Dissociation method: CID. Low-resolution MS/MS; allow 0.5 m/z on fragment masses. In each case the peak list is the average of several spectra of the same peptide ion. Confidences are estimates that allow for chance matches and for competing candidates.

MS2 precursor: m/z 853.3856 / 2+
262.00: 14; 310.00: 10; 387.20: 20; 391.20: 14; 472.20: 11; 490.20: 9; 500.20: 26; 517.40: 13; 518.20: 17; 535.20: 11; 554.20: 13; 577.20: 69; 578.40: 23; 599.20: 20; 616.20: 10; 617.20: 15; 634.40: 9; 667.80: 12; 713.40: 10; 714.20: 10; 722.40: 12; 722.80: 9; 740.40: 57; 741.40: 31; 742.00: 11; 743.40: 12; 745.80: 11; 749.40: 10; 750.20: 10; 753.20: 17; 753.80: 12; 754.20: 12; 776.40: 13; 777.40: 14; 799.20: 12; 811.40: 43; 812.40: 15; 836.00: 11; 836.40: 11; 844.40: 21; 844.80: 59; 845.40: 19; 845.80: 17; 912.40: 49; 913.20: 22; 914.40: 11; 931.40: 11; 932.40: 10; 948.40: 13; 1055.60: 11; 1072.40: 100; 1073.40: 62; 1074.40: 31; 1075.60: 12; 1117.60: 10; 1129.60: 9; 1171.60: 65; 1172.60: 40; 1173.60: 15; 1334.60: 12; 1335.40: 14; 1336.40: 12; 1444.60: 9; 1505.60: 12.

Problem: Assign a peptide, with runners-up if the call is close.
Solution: SIGNYVC(cam)TAYWESR (prob. 99%)

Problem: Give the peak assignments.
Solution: 262.00 (y2), 391.20 (y3), 517.40 (b5-H2O), 518.20 (b5-NH3), 535.20 (b5), 577.20 (y4), 616.20 (b6-H2O), 617.20 (b6-NH3), 634.40 (b6), 667.80 (y10^2+), 722.40 (y5-H2O), 740.40 (y5), 741.40 (y5 13C), 776.40 (b7-H2O), 777.40 (b7-NH3), 811.40 (y6), 812.40 (y6 13C), 844.80 (precursor-H2O^2+), 912.40 (y7), 948.40 (b9-H2O), 1072.40 (y8), 1073.40 (y8 13C), 1129.60 (b10), 1171.60 (y9), 1172.60 (y9 13C), 1334.60 (y10), 1444.60 (b12), 1505.60 (y12)

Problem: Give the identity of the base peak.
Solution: At m/z 1072.40: y8, corresponding to the last 8 residues (CTAYWESR), charge 1+.

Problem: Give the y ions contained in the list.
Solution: y2, y3, y4, y5, y6, y7, y8, y9, y10 and y12.

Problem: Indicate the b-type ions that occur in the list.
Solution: b5, b6, b10 and b12.

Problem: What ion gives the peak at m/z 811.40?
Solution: The signal at m/z 811.40 is annotated y6: the last 6 residues (AYWESR), charge 1+.